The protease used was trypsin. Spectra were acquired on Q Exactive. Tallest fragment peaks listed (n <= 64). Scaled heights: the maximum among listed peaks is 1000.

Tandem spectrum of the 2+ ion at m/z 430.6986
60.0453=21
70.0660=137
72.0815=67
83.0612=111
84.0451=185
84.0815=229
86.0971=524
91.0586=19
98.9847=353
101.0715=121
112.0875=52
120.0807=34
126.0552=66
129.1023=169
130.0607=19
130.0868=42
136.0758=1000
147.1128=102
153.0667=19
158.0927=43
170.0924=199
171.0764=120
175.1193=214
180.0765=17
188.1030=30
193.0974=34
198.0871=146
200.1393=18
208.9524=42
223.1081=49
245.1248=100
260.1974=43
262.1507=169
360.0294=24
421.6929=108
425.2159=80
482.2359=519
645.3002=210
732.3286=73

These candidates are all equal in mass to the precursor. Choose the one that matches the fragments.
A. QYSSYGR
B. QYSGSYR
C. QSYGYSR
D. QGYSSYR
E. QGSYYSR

C = QSYGYSR. Number of matched b and y ions: 3 for A, 4 for B, 6 for C, 3 for D and 4 for E.

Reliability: high
Explained peaks: immonium S (60.0453); immonium Q-NH3 (84.0451); a1 (101.0715); immonium R-NH3 (112.0875); immonium Y (136.0758); y1-NH3 (158.0927); y1 (175.1193); a2 (188.1030); b2-H2O (198.0871); y2-NH3 (245.1248); y2 (262.1507); p-H2O++ (421.6929); y3 (425.2159); y4 (482.2359); y5 (645.3002); y6 (732.3286)